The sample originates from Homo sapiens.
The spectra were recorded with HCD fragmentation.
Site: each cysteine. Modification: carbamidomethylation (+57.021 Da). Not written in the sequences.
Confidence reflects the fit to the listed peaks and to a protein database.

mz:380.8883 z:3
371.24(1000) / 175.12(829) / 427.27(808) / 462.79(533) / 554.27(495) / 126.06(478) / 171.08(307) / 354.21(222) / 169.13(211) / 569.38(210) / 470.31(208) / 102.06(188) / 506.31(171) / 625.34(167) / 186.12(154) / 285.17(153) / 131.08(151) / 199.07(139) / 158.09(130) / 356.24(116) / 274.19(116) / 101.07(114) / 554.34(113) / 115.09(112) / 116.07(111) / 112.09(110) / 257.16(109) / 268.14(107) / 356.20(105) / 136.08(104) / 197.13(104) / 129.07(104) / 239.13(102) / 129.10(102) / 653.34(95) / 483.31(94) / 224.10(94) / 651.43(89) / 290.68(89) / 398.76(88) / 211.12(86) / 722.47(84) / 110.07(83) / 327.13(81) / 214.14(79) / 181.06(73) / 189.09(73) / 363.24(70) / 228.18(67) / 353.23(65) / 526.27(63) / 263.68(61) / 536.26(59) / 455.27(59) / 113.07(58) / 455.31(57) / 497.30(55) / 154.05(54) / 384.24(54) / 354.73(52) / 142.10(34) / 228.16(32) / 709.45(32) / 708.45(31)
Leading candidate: ESAGARVVPVR 99%
Formula: C48H85N17O15
Theoretical neutral mass: 1139.6411 Da
From protein: Gamma-glutamyl hydrolase (GGH, Q92820)
Residues: 65-75
Protein's organism: Homo sapiens
Measured neutral mass: 1139.643 Da
Order not shown by the fragments: none
Fragment matches: internal AG-CO at 101.07 | a1 at 102.06 | R-NH3 immonium at 112.09 | internal AG at 129.07 | y1-NH3 at 158.09 | internal VP-CO at 169.13 | y1 at 175.12 | y3++ at 186.12 | a2 at 189.09 | internal VP at 197.13 | b2-H2O at 199.07 | y2-NH3 at 257.16 | y2 at 274.19 | internal GAR at 285.17 | b4-H2O at 327.13 | y3-H2O at 353.23 | y3-NH3 at 354.21 | y6-NH3++ at 354.73 | internal AGAR at 356.20 | y6++ at 363.24 | y3 at 371.24 | internal GARV at 384.24 | y7++ at 398.76 | y8++ at 427.27 | y9++ at 462.79 | y4 at 470.31 | y10-H2O++ at 497.30 | y10++ at 506.31 | b6-H2O at 554.27 | y5 at 569.38 | b7-H2O at 653.34 | y6-NH3 at 708.45